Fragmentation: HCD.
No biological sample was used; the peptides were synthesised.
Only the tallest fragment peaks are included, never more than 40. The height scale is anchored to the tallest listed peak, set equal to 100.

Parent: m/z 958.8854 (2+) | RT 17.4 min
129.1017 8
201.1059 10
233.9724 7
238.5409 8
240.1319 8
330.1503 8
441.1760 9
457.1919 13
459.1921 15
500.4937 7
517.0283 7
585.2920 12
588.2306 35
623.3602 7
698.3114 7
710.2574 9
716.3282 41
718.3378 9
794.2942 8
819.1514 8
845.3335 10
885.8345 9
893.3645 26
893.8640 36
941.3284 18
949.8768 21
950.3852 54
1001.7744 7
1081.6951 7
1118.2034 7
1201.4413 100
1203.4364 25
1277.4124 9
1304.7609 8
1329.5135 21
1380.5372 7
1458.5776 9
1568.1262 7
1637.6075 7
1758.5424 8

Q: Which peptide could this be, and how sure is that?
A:
1. MPTEEKPYAC[Carbamidomethyl]NC[Carbamidomethyl]C[Carbamidomethyl]EK, firm

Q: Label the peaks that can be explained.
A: y1-H2O at 129.1017 | a2 at 201.1059 | b3 at 330.1503 | b4-H2O at 441.1760 | PTEE internal at 457.1919 | b4 at 459.1921 | b5 at 588.2306 | b6-H2O at 698.3114 | y5 at 710.2574 | b6 at 716.3282 | b14 2+ at 885.8345 | y14 2+ at 893.3645 | y14 2+ iso1 at 893.8640 | y7 at 941.3284 | prec-H2O 2+ at 949.8768 | prec-NH3 2+ at 950.3852 | y9 at 1201.4413 | y11 at 1458.5776

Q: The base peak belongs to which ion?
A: m/z 1201.4413 is y9: the last 9 residues (PYACNCCEK), charge 1+.

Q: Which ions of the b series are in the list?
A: b3, b4, b5, b6 and b14.

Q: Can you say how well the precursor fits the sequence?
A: The calculated m/z comes out at 958.8859, for an error of -0.5 ppm.